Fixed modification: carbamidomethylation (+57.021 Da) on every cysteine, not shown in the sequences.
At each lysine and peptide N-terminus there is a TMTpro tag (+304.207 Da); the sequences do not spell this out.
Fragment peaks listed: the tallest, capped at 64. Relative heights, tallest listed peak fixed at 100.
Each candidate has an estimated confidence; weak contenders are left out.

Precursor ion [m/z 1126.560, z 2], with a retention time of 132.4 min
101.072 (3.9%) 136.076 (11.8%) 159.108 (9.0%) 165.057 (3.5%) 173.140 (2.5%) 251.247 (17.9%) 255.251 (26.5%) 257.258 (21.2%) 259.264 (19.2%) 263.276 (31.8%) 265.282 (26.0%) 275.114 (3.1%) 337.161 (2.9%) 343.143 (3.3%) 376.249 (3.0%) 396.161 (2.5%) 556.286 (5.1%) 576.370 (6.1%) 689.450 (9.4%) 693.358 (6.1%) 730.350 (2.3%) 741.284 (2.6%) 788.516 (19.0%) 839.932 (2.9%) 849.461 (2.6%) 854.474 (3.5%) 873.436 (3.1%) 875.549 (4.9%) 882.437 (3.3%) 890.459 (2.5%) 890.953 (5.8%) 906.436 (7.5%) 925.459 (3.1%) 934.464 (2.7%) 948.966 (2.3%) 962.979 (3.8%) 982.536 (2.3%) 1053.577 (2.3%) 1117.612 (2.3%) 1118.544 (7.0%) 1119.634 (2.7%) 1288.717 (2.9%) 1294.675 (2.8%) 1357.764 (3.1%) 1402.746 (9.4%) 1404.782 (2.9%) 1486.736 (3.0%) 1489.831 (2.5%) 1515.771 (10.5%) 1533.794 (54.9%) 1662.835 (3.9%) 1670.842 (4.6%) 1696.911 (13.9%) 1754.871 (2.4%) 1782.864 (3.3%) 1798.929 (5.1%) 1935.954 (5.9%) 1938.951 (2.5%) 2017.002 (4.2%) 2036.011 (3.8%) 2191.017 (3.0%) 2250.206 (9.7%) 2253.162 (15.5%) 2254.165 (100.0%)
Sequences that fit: {"ASLLVSNQNGNMYTSSVY": "85%"}
PTMs: only the fixed ones; Share of listed intensity explained: 24%; Cleavages seen: 8 of 17; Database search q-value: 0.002; Observed mass: 2251.105 Da; Termini: one end was not made by the enzyme; Residues whose order the peaks leave open: S2-L3, N7-G10, Y13-Y18
Identified fragments: 376.249 = b(1) | 576.370 = b(3) | 689.450 = b(4) | 788.516 = b(5) | 875.549 = b(6) | 1288.717 = b(10) | 1402.746 = b(11) | 1533.794 = b(12) | 1515.771 = b(12)-18 | 101.072 = imm Q | 136.076 = imm Y

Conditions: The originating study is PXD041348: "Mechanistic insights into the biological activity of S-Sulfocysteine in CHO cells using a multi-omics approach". The biological source of the sample is Cricetulus griseus. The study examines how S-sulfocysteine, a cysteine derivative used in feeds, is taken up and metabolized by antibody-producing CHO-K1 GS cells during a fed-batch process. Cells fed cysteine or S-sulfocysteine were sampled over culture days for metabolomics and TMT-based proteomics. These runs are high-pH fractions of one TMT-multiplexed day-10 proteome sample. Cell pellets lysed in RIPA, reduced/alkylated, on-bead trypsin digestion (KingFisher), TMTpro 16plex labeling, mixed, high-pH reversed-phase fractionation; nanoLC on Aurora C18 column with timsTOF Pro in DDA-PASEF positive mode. The sample: run type: fraction series; strain: CHO-K1 GS; material: cells; extract: tryptic peptides, high pH reversed-phase fraction; fraction: fraction 3. The digestion used trypsin. The experiment used timsTOF Pro as its mass spectrometer.